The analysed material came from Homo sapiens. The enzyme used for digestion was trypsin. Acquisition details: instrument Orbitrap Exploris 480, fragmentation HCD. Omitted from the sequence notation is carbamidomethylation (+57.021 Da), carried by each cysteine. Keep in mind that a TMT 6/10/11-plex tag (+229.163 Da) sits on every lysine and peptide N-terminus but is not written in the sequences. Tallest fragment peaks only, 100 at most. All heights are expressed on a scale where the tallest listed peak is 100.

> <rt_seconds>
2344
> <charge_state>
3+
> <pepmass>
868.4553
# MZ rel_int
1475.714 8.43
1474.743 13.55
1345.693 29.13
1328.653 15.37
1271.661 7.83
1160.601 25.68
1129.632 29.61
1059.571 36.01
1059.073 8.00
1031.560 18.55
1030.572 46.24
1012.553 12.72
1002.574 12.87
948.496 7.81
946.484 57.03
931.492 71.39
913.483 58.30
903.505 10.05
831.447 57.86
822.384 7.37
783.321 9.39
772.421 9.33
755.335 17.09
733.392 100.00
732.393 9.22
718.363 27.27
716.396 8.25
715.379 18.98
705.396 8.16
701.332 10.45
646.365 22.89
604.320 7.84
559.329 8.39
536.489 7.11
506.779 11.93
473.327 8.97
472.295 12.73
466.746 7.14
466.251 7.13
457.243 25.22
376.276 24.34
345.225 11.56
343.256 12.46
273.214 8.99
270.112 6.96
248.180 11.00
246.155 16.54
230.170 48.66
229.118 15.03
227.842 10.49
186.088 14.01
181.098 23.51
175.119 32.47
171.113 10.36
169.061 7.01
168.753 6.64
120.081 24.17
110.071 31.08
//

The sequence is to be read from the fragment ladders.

Precursor (3+) at m/z 868.4553: neutral mass 2602.344 Da.

Starting from water plus a proton (19.018), the y series reads from the C-terminus:
y1 175.119: +156.101 = R
y2 246.155: +71.036 = A
y3 345.225: +99.070 = V
y5 604.320: +259.095 = a gap that could be C(+57.02) + V, or M + Q
y6 718.363: +114.043 = N
y7 831.447: +113.084 = L/I
y8 946.484: +115.037 = D
y9 1059.571: +113.087 = L/I
y10 1160.601: +101.030 = T
y12 1345.693: +185.092 = a gap that could be A + N, or G + Q
y13 1474.743: +129.050 = E
Going from the last y ion to the whole peptide (MH+): 1128.61 = an unassigned stretch

b series, reading in from the N-terminus, initial value a proton (1.007):
b1 343.256: +342.249 = L/I with the terminal +229.16
b2 472.295: +129.039 = E
b3 559.329: +87.034 = S
b4 646.365: +87.036 = S
b5 733.392: +87.027 = S
b7 931.492: +198.100 = a gap that could be P + T
b8 1030.572: +99.080 = V
b9 1129.632: +99.060 = V

Sequence with mass gaps: LESSS[198.100 Da]VVE[185.092 Da]TLDLN[259.095 Da]VAR. I and L are not distinguished.

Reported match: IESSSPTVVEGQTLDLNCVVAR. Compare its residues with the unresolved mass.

The gap of 198.100 is PT, calculated 198.100.
The gap of 185.092 is GQ, calculated 185.080.
The gap of 259.095 is C(+57.02)V, calculated 259.099.
The whole peptide comes to 2602.348 Da, against 2602.344 measured.

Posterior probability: 99%
Peak labels:
mz,ion
175.119,y1
246.155,y2
345.225,y3
604.320,y5
718.363,y6
831.447,y7
946.484,y8
1059.571,y9
1160.601,y10
1345.693,y12
1474.743,y13
343.256,b1
472.295,b2
559.329,b3
646.365,b4
733.392,b5
931.492,b7
1030.572,b8
1129.632,b9
701.332,y6-NH3
1271.661,y11-NH3
1328.653,y12-NH3
715.379,b5-H2O
913.483,b7-H2O
1012.553,b8-H2O
705.396,a5
903.505,a7
1002.574,a8
171.113,int. VA
186.088,int. GQ
229.118,int. VE
230.170,cleaved tag